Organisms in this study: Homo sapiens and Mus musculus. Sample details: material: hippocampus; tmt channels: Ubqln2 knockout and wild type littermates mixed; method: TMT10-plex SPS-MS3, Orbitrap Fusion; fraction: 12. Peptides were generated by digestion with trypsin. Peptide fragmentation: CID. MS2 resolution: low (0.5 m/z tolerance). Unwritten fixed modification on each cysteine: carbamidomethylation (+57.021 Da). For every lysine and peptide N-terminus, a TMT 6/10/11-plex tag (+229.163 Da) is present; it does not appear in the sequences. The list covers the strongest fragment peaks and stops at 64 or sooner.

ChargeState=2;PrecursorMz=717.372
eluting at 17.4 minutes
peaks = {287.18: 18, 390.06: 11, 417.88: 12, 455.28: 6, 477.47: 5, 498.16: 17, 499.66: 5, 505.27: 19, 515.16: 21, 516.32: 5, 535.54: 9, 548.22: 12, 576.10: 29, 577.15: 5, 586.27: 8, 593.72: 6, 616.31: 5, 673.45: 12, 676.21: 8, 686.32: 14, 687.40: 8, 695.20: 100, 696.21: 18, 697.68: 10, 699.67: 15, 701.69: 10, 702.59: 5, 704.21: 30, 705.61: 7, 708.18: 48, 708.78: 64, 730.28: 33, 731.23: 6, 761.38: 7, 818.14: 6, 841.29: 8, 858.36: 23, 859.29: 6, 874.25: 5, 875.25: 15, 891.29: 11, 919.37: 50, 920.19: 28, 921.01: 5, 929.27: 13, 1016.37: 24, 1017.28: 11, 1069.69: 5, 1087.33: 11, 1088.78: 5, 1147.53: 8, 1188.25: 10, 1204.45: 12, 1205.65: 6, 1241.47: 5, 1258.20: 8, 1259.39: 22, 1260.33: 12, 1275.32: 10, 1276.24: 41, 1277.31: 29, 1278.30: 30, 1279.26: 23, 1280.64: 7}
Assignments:
515.16,y5
616.31,y6 +T
730.28,y8 +GG
858.36,y9 +Q
929.27,y10 +A
1147.53,y12 +MS
287.18,b1 +G
505.27,b3 +MS
576.10,b4 +A
704.21,b5 +Q
761.38,b6 +G
818.14,b7 +G
919.37,b8 +T
1087.33,b10 +PA
1259.39,b12 +TA
498.16,y5-NH3
841.29,y9-NH3
499.66,y11-H2O(2+)
686.32,b5-H2O
1241.47,b12-H2O
390.06,a2
548.22,a4
676.21,a5
891.29,a8
1016.37,y11 or b9
708.18,parent-H2O(2+)
516.32,y5+i
577.15,b4+i
687.40,b5-H2O+i
731.23,y8+i
859.29,y9+i
920.19,b8+i
1260.33,b12+i
Match: GMSAQGGTPATAR, 99%
Modifications: only the fixed ones; Molecular formula: C55[13C]4H101N18[15N]O20S; Intensity explained: 51%; Cleavages seen: 9 of 12; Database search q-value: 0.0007; Protein: Neuron navigator 3 (Nav3, Q80TN7); Position in protein: 993-1005; Organism: Mus musculus; Precursor neutral mass: 1432.729 Da; Order not fixed by the main ion series: M2-S3, P9-A10, T11-A12